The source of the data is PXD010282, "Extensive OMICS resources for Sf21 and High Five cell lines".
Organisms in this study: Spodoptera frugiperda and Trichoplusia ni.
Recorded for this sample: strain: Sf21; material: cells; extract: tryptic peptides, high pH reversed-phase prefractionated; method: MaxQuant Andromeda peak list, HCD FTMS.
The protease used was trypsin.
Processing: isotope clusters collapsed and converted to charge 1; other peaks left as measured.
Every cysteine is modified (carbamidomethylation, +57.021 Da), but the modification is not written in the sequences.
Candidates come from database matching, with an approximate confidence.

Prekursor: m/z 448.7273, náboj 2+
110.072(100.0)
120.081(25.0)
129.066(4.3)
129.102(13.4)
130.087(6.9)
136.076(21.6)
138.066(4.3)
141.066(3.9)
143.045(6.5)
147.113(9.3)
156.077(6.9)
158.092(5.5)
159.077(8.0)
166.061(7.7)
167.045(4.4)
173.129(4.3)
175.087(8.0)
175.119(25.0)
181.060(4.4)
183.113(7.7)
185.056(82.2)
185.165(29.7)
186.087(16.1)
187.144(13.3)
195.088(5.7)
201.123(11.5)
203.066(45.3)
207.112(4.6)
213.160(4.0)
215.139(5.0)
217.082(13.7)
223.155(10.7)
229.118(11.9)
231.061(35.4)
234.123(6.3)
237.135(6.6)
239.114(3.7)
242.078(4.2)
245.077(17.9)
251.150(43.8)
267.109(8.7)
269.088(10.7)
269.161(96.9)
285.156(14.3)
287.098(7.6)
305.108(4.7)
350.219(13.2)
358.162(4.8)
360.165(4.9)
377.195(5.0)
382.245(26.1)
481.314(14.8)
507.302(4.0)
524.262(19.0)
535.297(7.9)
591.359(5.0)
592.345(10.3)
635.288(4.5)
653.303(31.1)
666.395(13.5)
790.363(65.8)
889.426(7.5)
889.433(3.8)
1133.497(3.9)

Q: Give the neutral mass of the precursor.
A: 895.440 Da, i.e. (m/z − 1.00728) × 2.

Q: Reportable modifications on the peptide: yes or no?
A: No, none.

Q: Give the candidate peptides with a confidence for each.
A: {"DDGQVLHL": "95%"}

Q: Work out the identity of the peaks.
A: 110.072 is immonium H; 269.161 is y2; 203.066 is a2; 251.150 is y2-H2O; 231.061 is b2; 382.245 is y3; 481.314 is y4; 285.156 is int GQV; 666.395 is y6; 350.219 is int VLH; 592.345 is y5-NH3

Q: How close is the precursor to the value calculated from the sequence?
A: That is an error of +0.1 ppm, since the calculated m/z is 448.7272.